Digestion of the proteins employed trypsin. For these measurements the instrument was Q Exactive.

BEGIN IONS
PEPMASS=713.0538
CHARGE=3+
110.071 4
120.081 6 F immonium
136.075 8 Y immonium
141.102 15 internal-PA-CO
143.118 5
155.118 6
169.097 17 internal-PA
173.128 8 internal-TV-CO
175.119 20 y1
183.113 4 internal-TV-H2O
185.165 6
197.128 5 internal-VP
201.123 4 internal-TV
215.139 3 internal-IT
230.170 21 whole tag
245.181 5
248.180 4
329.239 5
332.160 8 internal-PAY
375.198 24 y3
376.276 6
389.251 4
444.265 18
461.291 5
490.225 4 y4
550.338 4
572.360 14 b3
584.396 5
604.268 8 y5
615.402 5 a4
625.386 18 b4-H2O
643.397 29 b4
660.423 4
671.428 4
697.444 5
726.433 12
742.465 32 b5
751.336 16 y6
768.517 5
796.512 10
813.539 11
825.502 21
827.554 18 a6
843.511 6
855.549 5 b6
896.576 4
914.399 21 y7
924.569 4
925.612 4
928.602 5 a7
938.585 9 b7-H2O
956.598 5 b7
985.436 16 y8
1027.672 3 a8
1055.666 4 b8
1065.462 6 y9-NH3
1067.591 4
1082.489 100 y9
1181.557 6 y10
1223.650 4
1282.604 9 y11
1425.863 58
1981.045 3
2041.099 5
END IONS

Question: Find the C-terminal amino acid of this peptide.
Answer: R, arginine.

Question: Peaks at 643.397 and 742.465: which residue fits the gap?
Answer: The gap amounts to 99.068; the matching residue is valine (V) at residue mass 99.068.

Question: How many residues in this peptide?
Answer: Number of residues: 17.

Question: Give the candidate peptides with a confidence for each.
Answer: VDK[TMT6plex]AVITVPAYFNDAER, probability 99%